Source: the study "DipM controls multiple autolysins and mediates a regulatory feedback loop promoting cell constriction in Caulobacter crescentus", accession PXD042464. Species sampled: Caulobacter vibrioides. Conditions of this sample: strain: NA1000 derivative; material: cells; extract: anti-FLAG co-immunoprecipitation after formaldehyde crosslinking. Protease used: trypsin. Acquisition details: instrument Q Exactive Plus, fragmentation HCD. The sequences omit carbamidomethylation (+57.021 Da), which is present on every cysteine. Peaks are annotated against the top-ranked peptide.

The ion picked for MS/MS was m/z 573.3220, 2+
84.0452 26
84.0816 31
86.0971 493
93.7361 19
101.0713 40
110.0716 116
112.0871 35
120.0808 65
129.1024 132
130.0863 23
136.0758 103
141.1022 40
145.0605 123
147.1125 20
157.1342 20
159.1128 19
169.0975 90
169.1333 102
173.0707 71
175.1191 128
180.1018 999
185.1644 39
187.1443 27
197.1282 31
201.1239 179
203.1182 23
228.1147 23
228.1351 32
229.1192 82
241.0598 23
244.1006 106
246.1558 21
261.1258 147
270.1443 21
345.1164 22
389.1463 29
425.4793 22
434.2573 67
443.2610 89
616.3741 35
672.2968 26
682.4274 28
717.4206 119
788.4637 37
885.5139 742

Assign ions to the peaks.
175.1191 is y_1 +R, 246.1558 is y_2 +A, 616.3741 is y_6, 717.4206 is y_7 +T, 788.4637 is y_8 +A, 885.5139 is y_9 +P, 443.2610 is y_9(2+), 261.1258 is b_2 +LM[Oxidation], 434.2573 is y_9-H2O(2+), 197.1282 is b_2-CH4SO, 141.1022 is internal PA-CO, 169.0975 is internal PA, 201.1239 is internal SL, 270.1443 is internal PAT, 86.0971 is L/I immonium, 112.0871 is R-NH3 immonium

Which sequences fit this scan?
#1 LM[Oxidation]PATASLVAR | 0.99

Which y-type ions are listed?
y1, y2, y6, y7, y8 and y9.

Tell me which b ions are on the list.
b2.

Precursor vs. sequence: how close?
Theoretical m/z 573.3210; mass error +1.8 ppm.